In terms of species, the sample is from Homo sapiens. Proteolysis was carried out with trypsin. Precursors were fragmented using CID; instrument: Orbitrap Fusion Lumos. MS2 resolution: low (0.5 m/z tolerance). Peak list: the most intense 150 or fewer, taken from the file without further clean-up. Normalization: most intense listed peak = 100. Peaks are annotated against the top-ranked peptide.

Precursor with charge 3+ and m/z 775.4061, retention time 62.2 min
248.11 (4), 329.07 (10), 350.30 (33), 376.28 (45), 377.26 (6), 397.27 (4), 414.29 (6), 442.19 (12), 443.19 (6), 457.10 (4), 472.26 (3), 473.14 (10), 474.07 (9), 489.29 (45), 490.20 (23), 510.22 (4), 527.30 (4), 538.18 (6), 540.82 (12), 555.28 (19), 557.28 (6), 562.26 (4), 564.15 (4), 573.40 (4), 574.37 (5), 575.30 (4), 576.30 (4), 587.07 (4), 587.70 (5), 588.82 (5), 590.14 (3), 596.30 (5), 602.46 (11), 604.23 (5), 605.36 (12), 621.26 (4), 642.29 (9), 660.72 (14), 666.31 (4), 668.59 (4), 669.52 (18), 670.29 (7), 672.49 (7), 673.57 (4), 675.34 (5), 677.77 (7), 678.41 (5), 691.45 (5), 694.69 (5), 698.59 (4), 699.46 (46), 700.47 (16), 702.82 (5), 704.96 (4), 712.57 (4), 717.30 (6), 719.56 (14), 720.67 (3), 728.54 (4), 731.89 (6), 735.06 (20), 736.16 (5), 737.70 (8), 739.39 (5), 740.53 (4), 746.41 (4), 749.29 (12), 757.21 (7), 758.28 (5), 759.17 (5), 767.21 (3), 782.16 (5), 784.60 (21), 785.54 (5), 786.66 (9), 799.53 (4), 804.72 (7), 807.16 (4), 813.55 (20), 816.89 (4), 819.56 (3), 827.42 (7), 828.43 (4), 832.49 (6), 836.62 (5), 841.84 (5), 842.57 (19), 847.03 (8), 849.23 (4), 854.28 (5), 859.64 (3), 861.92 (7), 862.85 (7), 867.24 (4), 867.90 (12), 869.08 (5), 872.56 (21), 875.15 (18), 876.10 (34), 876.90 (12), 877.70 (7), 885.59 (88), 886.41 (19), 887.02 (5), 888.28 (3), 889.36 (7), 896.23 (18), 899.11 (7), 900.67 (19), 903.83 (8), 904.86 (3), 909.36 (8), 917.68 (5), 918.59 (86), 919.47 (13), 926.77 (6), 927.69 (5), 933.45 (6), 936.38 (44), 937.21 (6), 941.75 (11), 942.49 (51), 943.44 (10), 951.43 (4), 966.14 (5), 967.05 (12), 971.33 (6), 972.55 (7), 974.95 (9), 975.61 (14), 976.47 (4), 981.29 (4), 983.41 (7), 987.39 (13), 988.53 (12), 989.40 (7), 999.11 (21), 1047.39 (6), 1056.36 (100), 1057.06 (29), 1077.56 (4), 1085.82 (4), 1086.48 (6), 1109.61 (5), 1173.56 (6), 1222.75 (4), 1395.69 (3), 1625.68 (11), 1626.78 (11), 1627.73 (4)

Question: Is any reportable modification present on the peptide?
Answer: Yes, list a TMT 6/10/11-plex tag on K18.

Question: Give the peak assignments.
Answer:
* 329.07 = b3
* 350.30 = y4 2+
* 376.28 = y1
* 377.26 = y1 iso1
* 442.19 = b4
* 489.29 = y2
* 540.82 = y7 2+
* 555.28 = b5
* 602.46 = y3
* 605.36 = y8 2+
* 642.29 = b6
* 669.52 = y9 2+
* 699.46 = y4
* 700.47 = y4 iso1
* 749.29 = b13 2+
* 757.21 = b7
* 784.60 = y11 2+
* 813.55 = b14 2+
* 885.59 = y13 2+
* 888.28 = b8
* 909.36 = b16-H2O 2+
* 918.59 = b16 2+
* 942.49 = y14 2+
* 974.95 = b17 2+
* 987.39 = b9
* 1056.36 = y16 2+
* 1625.68 = b14
* 1626.78 = b14 iso1

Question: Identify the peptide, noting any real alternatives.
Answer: NVDLLSDMVQEHDEPILK(tmt)
P(correct): 99%

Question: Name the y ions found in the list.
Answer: y1, y2, y3, y4, y7, y8, y9, y11, y13, y14 and y16.

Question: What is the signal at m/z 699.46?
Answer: m/z 699.46 corresponds to y4, i.e. the last 4 residues (PILK), charge 1+.

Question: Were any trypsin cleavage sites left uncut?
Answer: No missed cleavages.